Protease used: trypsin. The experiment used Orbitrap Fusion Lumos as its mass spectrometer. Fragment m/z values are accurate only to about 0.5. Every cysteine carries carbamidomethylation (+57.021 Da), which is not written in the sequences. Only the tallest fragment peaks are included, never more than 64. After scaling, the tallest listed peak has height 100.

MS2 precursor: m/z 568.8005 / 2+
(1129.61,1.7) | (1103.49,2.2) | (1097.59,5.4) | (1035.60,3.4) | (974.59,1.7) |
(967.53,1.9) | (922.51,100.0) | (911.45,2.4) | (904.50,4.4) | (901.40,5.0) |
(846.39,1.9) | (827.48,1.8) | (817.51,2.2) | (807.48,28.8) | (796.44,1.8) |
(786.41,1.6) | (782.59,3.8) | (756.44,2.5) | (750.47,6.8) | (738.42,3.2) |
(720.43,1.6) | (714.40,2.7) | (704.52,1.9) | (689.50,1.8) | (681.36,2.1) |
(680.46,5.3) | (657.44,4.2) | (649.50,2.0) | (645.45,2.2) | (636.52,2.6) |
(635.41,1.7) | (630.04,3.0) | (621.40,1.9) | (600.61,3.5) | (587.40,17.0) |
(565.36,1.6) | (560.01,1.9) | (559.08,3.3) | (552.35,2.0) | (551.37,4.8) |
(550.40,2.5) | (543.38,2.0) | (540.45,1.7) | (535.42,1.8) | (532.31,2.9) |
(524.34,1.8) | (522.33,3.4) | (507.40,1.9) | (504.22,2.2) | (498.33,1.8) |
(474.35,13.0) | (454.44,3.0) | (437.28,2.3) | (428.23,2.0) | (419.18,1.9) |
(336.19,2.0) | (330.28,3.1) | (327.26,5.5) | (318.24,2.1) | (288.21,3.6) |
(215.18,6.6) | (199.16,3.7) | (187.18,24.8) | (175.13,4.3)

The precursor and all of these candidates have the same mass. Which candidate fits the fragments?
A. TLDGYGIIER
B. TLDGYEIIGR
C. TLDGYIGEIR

Option C: TLDGYIGEIR. b and y ion matches: 10 for A, 9 for B and 12 for C.

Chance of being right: 99%
Peaks accounted for:
  175.13 y1
  187.18 a2
  215.18 b2
  288.21 y2
  330.28 b3
  474.35 y4
  522.33 a5
  532.31 b5-18
  550.40 b5
  587.40 y5
  645.45 b6-18
  720.43 b7
  750.47 y6
  807.48 y7
  904.50 y8-18
  922.51 y8
  1035.60 y9